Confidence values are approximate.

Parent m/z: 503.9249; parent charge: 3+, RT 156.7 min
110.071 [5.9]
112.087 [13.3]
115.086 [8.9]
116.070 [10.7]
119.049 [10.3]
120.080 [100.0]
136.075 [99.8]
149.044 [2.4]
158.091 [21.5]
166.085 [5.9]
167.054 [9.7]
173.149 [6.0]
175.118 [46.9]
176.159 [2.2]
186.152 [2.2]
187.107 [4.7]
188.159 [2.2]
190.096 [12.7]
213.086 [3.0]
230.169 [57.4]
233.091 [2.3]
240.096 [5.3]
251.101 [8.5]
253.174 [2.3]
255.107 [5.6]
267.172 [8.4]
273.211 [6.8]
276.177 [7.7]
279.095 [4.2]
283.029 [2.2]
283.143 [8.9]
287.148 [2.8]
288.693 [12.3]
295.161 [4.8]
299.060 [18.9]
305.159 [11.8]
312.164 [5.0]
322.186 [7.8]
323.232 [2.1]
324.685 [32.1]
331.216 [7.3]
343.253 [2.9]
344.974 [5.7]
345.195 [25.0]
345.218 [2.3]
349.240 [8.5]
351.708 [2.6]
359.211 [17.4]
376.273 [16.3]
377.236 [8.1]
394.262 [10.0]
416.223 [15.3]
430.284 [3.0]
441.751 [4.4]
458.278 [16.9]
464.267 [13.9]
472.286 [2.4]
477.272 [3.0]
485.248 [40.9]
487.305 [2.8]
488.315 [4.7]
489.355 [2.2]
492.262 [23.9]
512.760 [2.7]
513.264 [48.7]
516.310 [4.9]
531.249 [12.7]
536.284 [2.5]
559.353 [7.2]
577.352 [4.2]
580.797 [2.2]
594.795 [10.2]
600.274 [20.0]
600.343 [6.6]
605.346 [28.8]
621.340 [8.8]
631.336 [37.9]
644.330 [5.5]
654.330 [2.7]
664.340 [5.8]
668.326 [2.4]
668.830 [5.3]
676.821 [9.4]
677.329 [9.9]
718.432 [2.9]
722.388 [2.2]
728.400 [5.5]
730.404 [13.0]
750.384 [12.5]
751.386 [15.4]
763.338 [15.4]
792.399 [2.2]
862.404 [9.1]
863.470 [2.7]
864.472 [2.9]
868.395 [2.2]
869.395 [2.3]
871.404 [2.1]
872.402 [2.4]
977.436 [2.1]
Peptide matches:
#1 (tmt)-FRDVYDYFR, probability 99%
Modified residues: a TMT 6/10/11-plex tag on the N-terminus
Elemental formula: C69[13C]4H101N16[15N]O18
Theoretical neutral mass: 1508.7615 Da
Share of listed intensity explained: 55%
Backbone bonds with an ion: 8 of 8
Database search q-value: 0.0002
Residues whose order the peaks leave open: none
Fragment ions:
immonium F: 120.080
immonium Y: 136.075
tag ion: 230.169
b6²⁺: 513.264
y1: 175.118
y3: 485.248
b3-NH3: 631.336
b3²⁺: 324.685
y1-NH3: 158.091
y4: 600.274
y5: 763.338
immonium R-NH3: 112.087
b4-NH3: 730.404
y2-NH3: 305.159
b7²⁺: 594.795
y6: 862.404
int. YD-CO: 251.101
a1: 349.240
b2²⁺: 267.172
b1: 377.236
y2: 322.186
b2-NH3: 516.310
int. YD: 279.095
b8²⁺: 668.326
y7: 977.436
Likely interfering peptide: (tmt)-DFLLQQTM(ox)LR, 3+, precursor 503.95. Ions: b2 492.262, y4 536.284, b3 605.346, y5 664.340, b4 718.432, y6 792.399

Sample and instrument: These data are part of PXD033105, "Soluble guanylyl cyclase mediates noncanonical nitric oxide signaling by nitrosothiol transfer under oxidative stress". Organisms in this study: Mus musculus and Rattus norvegicus. Digestion was done with trypsin. What were the spectra measured on? Q Exactive HF.